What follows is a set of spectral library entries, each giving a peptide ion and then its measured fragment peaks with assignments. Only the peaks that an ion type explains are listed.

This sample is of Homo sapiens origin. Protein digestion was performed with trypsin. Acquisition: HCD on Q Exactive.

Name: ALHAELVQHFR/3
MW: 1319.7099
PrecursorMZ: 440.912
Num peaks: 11
101.072 16 imm(Q)
110.072 100 imm(H)
120.081 26 imm(F)
157.134 28 a2
175.119 28 y1
322.188 38 b3
379.538 16 y9+++
451.231 19 int(LHAE)
459.248 33 y3
522.269 14 b5
587.307 28 y4
Assignment confidence: near certain

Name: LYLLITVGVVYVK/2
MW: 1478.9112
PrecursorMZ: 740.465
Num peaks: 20
129.103 16 y1-H2O
130.087 15 y1-NH3
136.076 78 imm(Y)
147.113 20 y1
199.181 19 int(LL-CO)
201.124 12 int(TV)
215.139 9 int(IT)
227.176 19 int(LL)
246.181 8 y2
249.160 69 a2
277.155 100 b2
390.240 53 b3
409.246 15 y3
503.325 9 b4
508.314 14 y4
664.404 17 y6
763.476 9 y7
864.522 23 y8
977.606 16 y9
1090.692 9 y10
Assignment confidence: near certain

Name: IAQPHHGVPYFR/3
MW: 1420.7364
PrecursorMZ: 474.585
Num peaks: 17
101.072 30 imm(Q)
110.072 75 imm(H)
120.081 100 imm(F)
136.076 42 imm(Y)
157.134 38 a2
175.119 39 y1
185.129 26 b2
200.103 14 int(AQ)
207.124 16 int(PH-CO)
235.119 55 int(PH)
283.145 25 y4-NH3++
438.232 33 y7++
506.760 18 y8++
555.287 14 y9++
582.306 42 y4
738.396 43 y6
875.455 40 y7
Assignment confidence: near certain

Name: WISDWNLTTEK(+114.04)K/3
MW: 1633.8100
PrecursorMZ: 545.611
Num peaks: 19
129.103 66 y1-H2O
130.087 24 y1-NH3
147.113 27 y1
159.092 100 imm(W)
183.113 12 int(IS-H2O)
197.129 11 int(LT-H2O)
201.124 33 int(IS)
215.139 9 int(LT)
228.134 9 int(NL)
272.176 81 a2
300.171 15 b2
301.131 15 int(WN)
389.251 46 y2
473.237 11 int(TEK(+114.04))
500.286 10 y3-H2O
518.296 13 y3
619.343 41 y4
720.392 45 y5
833.473 11 y6
Assignment confidence: near certain

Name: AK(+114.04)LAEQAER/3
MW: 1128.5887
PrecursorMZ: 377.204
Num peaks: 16
101.072 27 imm(Q)
102.056 45 imm(E)
158.093 10 y1-NH3
175.119 82 y1
243.127 20 y4-H2O++
286.152 10 y2-H2O
304.162 34 y2
314.184 24 b2
375.200 100 y3
427.267 41 b3
485.245 10 y4-H2O
486.231 47 y4-NH3
498.305 19 b4
503.257 43 y4
632.301 22 y5
703.341 10 y6
Assignment confidence: near certain